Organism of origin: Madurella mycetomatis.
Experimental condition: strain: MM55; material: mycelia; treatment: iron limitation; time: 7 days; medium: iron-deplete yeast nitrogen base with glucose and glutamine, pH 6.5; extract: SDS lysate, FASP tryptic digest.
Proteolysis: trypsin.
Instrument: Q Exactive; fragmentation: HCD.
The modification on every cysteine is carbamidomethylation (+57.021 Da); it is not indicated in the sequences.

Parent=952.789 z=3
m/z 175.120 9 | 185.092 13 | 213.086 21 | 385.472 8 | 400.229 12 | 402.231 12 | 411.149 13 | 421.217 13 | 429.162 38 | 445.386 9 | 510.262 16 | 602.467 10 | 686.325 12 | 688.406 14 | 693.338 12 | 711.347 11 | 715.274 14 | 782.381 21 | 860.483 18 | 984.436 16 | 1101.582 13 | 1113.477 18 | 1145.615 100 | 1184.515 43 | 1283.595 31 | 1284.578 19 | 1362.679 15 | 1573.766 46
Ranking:
  HSTLASNASDEAVPDTDPSTTAGLLTER (confidence 90%)
Mods: none | Bonds covered: 11 of 27 | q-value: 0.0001 | Taxon: Madurella mycetomatis | Observed mass: 2855.345 Da | Order not fixed by the main ion series: H1-A5, S6-N7, S9-D10, P14-D17, P18-T20, T21-A22, G23-E27
Matched peaks: 175.120 (y1); 185.092 (internal-PS); 213.086 (internal-PD); 421.217 (b4-H2O); 429.162 (internal-PDTD); 510.262 (b5); 688.406 (y6); 693.338 (b7-H2O); 711.347 (b7); 782.381 (b8); 860.483 (y8); 984.436 (b10); 1113.477 (b11); 1145.615 (y11); 1184.515 (b12); 1283.595 (b13); 1573.766 (y15)